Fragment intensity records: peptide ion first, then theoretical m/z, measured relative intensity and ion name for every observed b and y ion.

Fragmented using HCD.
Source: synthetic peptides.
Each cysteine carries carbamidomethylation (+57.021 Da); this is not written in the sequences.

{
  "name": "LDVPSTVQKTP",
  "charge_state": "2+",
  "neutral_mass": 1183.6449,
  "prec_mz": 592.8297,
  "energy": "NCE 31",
  "mz": [116.071, 217.118, 229.118, 328.187, 345.213, 429.240, 473.272, 478.774, 673.388, 712.388, 760.420, 840.446, 857.473, 956.541, 1069.589],
  "rel_int": [959, 210, 999, 280, 100, 430, 70, 90, 70, 50, 120, 120, 629, 80, 180],
  "assignment": ["y1", "y2", "b2", "b3", "y3", "y8²⁺", "y4", "y9²⁺", "y6", "b7", "y7", "b8", "y8", "y9", "b10"]
}

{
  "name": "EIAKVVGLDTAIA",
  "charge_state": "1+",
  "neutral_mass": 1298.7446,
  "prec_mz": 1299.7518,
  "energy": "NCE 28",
  "mz": [442.266, 541.334, 640.403, 697.424, 759.425, 810.508, 925.535, 986.588, 1026.583, 1057.625, 1097.620, 1210.704],
  "rel_int": [320, 699, 799, 180, 180, 360, 490, 170, 260, 120, 729, 999],
  "assignment": ["b4", "b5", "b6", "b7", "y8", "b8", "b9", "y10", "b10", "y11", "b11", "b12"]
}

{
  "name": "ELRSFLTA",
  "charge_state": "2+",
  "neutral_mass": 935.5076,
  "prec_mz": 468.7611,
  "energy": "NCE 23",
  "mz": [191.103, 373.713, 424.237, 451.255, 633.336, 694.388, 746.420, 847.467],
  "rel_int": [729, 80, 250, 90, 170, 30, 999, 210],
  "assignment": ["y2", "b6²⁺", "b7²⁺", "y4", "b5", "y6", "b6", "b7"]
}

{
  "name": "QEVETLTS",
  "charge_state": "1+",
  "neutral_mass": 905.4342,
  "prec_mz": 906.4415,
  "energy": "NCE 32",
  "mz": [207.098, 258.108, 357.177, 486.219, 587.267],
  "rel_int": [170, 999, 539, 230, 200],
  "assignment": ["y2", "b2", "b3", "b4", "b5"]
}

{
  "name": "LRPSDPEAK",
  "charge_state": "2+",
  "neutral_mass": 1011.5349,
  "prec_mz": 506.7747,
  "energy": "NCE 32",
  "mz": [147.113, 218.150, 270.192, 333.682, 347.193, 398.203, 433.722, 444.245, 569.304, 666.357, 743.357, 795.400, 866.437],
  "rel_int": [150, 310, 70, 40, 20, 30, 20, 509, 999, 40, 80, 340, 140],
  "assignment": ["y1", "y2", "b2", "b6²⁺", "y3", "b7²⁺", "b8²⁺", "y4", "b5", "b6", "y7", "b7", "b8"]
}

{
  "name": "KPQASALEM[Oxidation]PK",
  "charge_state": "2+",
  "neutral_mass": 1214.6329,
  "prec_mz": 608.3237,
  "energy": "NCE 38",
  "mz": [147.113, 226.155, 244.166, 292.164, 354.214, 391.201, 425.251, 486.745, 512.283, 520.244, 535.271, 544.276, 583.320, 633.328, 696.404, 704.365, 791.397, 825.446, 862.434, 972.482, 990.492, 1087.545],
  "rel_int": [160, 569, 999, 20, 100, 200, 60, 90, 300, 120, 10, 220, 120, 100, 190, 70, 190, 220, 320, 80, 120, 150],
  "assignment": ["y1", "b2", "y2", "b6²⁺", "b3", "y3", "b4", "b9²⁺", "b5", "y4", "b10²⁺", "y10²⁺", "b6", "y5", "b7", "y6", "y7", "b8", "y8", "b9", "y9", "y10"]
}